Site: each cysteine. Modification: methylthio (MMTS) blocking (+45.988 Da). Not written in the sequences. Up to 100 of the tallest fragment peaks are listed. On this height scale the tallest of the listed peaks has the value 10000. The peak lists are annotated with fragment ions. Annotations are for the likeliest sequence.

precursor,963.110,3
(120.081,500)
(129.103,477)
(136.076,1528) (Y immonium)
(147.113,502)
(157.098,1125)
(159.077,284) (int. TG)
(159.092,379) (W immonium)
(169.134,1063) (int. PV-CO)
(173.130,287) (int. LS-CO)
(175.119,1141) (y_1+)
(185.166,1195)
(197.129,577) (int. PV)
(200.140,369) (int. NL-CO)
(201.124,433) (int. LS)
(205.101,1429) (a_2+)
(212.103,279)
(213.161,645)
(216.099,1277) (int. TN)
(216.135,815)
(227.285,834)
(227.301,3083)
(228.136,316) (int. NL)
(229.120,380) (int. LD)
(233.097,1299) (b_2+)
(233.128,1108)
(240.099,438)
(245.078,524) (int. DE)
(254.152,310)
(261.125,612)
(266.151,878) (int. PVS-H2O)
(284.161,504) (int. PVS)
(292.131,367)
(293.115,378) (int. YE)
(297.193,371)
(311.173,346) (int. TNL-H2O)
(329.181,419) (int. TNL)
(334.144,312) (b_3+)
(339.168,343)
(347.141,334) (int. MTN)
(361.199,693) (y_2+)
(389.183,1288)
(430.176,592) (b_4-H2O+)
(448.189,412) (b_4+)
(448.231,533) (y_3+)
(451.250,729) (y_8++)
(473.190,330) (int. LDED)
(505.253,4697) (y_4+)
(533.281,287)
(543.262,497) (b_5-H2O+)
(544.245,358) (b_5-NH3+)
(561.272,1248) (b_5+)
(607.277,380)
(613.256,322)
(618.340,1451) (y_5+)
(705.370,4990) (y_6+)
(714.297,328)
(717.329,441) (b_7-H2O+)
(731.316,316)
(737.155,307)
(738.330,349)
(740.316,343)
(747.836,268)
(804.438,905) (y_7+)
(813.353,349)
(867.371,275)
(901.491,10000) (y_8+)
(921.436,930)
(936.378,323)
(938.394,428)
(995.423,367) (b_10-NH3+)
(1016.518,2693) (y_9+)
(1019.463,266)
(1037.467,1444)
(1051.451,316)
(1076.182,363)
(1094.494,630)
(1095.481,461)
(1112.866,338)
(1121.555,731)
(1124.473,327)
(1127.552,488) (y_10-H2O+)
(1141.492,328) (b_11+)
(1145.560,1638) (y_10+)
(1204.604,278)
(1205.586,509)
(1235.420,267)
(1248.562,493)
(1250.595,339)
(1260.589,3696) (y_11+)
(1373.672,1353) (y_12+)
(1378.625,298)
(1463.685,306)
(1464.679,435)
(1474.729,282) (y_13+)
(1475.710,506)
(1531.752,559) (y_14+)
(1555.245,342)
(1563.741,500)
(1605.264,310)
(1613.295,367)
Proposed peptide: TMTNLSSGGYENTGTLDEDPVSIGSWR
Assignment confidence: confident, 99%
Chemical formula: C121H187N33O47S
Share of listed intensity explained: 65%
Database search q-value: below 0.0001
Stretches of unproven order: T1-M2, S6-E11, N12-T13

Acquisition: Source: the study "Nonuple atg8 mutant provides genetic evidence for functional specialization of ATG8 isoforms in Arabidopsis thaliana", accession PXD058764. The sample material stems from Arabidopsis thaliana. Sample details: strain: Col-0; material: seedlings, 7-day-old; extract: streptavidin pull-down of biotinylated proteins, on-bead trypsin digest. The sample was digested using trypsin. Tandem mass spectra were obtained on Orbitrap Exploris 480 by means of HCD fragmentation.